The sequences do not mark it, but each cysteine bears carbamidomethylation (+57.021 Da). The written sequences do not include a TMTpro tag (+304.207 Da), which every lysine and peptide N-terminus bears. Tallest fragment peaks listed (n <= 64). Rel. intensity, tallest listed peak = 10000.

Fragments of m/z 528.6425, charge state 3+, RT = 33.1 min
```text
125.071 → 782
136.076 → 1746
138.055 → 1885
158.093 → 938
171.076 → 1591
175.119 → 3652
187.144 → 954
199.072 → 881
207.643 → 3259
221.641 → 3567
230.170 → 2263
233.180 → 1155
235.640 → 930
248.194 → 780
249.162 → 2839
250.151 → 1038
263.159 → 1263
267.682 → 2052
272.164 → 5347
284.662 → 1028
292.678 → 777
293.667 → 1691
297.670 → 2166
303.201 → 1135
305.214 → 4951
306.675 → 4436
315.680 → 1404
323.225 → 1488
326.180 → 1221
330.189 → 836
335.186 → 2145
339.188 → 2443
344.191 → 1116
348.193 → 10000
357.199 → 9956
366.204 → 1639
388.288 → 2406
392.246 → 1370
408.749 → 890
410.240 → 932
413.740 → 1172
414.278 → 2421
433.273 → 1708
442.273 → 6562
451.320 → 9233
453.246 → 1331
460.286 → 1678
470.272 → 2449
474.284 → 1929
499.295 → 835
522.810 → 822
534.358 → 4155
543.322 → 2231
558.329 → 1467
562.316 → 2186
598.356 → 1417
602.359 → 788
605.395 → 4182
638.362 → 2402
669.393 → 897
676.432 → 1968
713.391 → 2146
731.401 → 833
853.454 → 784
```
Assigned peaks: [(451.320, "y1 +K"), (598.356, "y2 +M[Oxidation]"), (669.393, "y3 +A"), (442.273, "b1 +H"), (221.641, "b1++"), (543.322, "b2 +T"), (272.164, "b2++"), (315.680, "b3++ +S"), (731.401, "b4 +T"), (366.204, "b4++"), (534.358, "y2-CH4SO"), (605.395, "y3-CH4SO"), (676.432, "y4-CH4SO"), (263.159, "b2-H2O++"), (306.675, "b3-H2O++"), (713.391, "b4-H2O"), (357.199, "b4-H2O++"), (413.740, "b5-H2O++"), (414.278, "a1"), (602.359, "a3"), (305.214, "intact tag")]
Peptide call: HTSTLAAM[Oxidation]K
ID confidence: confident
Chemical formula: C56[13C]14H120N14[15N]4O20S; Calculated mass: 1582.8998 Da; Explained intensity: 48%; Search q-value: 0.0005

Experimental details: Organism of origin: Mus musculus. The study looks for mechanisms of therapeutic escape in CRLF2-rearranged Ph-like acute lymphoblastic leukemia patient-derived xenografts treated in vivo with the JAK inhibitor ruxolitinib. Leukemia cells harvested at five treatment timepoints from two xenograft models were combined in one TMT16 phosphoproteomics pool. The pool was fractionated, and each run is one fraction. Recorded for this sample: run type: fraction series; material: leukemia cells from xenograft; health: CRLF2-rearranged Ph-like B-cell acute lymphoblastic leukemia; treatment: ruxolitinib in vivo; extract: TiO2 phosphopeptide enrichment; mixed channels: ruxolitinib 0, 3, 7, 28, 56 days in two xenograft models; fraction: 15. The peptides come from proteins digested with trypsin. Acquired on Q Exactive HF with HCD.